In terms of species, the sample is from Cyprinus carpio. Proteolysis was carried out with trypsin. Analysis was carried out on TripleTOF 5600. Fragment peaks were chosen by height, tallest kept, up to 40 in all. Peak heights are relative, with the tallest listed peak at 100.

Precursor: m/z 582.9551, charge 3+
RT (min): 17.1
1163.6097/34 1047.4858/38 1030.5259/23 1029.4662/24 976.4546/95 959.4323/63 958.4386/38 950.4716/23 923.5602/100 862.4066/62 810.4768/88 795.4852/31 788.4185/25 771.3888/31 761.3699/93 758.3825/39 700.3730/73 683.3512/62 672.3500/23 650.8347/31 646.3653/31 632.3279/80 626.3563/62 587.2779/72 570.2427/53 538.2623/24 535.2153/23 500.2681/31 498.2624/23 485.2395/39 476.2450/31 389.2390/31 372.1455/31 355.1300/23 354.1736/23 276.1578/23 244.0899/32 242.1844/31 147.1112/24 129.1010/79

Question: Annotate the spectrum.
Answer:
m/z 147.1112: y1
m/z 276.1578: y2
m/z 389.2390: y3
m/z 632.3279: y5
m/z 761.3699: y6
m/z 862.4066: y7
m/z 976.4546: y8
m/z 1047.4858: y9
m/z 587.2779: b5
m/z 700.3730: b6
m/z 771.3888: b7
m/z 129.1010: y1-18
m/z 500.2681: y4-17
m/z 958.4386: y8-18
m/z 959.4323: y8-17
m/z 1029.4662: y9-18
m/z 570.2427: b5-17
m/z 485.2395: b9-17(2+)

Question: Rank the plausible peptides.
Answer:
  SKDQQLANTEDQLEK, probability 99%

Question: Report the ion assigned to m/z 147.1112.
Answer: Assignment for m/z 147.1112: y1, i.e. the last residue (K), charge 1+.

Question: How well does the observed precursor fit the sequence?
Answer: Referenced to the computed m/z of 582.9550, the error is +0.2 ppm.

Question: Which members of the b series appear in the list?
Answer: b5, b6 and b7.

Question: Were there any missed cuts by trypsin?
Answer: 1 in total, after K2.